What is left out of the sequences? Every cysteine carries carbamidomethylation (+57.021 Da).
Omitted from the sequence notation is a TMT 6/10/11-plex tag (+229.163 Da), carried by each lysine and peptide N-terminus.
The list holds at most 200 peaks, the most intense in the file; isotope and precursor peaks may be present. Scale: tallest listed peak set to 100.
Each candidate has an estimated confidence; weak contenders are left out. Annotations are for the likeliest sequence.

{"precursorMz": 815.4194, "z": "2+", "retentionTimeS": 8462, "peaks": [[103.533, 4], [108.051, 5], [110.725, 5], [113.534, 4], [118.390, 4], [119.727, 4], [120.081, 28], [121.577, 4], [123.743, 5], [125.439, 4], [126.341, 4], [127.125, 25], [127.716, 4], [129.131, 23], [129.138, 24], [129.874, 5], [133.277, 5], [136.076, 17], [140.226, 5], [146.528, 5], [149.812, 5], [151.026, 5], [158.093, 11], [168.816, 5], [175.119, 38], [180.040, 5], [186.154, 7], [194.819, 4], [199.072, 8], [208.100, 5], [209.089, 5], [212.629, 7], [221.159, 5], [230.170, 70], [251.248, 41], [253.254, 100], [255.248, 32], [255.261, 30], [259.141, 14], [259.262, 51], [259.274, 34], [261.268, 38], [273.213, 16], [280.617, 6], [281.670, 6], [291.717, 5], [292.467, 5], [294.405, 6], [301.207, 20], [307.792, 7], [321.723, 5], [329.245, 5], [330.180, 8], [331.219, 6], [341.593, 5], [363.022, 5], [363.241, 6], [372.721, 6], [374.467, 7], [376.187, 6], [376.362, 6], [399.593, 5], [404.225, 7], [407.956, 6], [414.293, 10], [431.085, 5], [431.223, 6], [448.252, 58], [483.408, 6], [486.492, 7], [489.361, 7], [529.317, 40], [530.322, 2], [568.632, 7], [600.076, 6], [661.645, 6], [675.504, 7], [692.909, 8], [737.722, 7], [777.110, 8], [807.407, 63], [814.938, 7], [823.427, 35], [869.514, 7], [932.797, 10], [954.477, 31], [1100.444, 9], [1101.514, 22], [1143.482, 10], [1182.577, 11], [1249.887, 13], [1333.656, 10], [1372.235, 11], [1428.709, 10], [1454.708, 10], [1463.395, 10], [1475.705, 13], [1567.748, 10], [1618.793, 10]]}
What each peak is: 175.119 y1, 448.252 y4, 823.427 y7, 1101.514 y9, 301.207 b1, 414.293 b2, 529.317 b3, 807.407 b5, 954.477 b6, 1182.577 b8, 158.093 y1-17, 259.141 y2-17, 330.180 y3-17, 431.223 y4-17, 273.213 a1, 376.187 int. DFI, 120.081 imm(F), 136.076 imm(Y), 230.170 cleaved tag, 127.125 reporter ion, 129.131 reporter ion, 129.138 reporter ion, 530.322 b3 iso1
Possible peptides:
1. ALDYDFIDTATR	99%
Chemical formula: C70[13C]4H113N16[15N]O24
Precursor error: -0.4 ppm
Explained intensity: 43%
Bonds covered: 7 of 11

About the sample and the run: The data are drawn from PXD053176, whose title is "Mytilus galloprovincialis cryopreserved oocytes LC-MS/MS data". The sample is from Mytilus galloprovincialis. The sample: material: oocytes; multiplexed conditions: seawater control, DMSO 1.5 M, ethylene glycol 1.5 M, each cryoprotectant with flash freezing or monitored slow freezing; fraction: 3. The proteins were cleaved with trypsin. The instrument used was LTQ Orbitrap Elite.